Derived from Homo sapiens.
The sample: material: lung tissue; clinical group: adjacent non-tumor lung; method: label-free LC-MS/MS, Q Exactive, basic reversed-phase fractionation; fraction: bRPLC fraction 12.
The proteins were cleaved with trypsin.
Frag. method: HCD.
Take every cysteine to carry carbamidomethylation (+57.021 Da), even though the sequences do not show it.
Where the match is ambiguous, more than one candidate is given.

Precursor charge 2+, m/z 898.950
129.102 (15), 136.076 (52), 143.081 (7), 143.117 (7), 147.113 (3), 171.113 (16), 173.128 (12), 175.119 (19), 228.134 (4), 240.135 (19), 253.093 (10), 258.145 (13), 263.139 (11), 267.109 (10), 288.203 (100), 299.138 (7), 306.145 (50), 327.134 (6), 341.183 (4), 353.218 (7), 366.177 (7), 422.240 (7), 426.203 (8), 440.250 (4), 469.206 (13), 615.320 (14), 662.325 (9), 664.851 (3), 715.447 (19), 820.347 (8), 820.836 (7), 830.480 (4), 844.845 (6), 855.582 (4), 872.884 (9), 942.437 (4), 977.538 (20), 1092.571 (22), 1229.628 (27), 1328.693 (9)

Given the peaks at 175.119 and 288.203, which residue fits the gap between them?
With a residue mass of 113.084, leucine or isoleucine (L/I) matches the gap of 113.084.

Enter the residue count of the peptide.
14 residues in total.

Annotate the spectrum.
288.203 (y2); 136.076 (imm. Y); 306.145 (b2); 1229.628 (y10); 1092.571 (y9); 977.538 (y8); 175.119 (y1); 715.447 (y6); 615.320 (y10 2+); 469.206 (b3); 263.139 (int YV); 253.093 (int HD); 1328.693 (y11); 426.203 (int YYV); 143.081 (b1); 299.138 (int YY-CO); 327.134 (int YY); 830.480 (y7); 664.851 (y11 2+)

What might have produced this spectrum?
{"[+43.0058]-VYYVHDFDALKDIR": "99%"}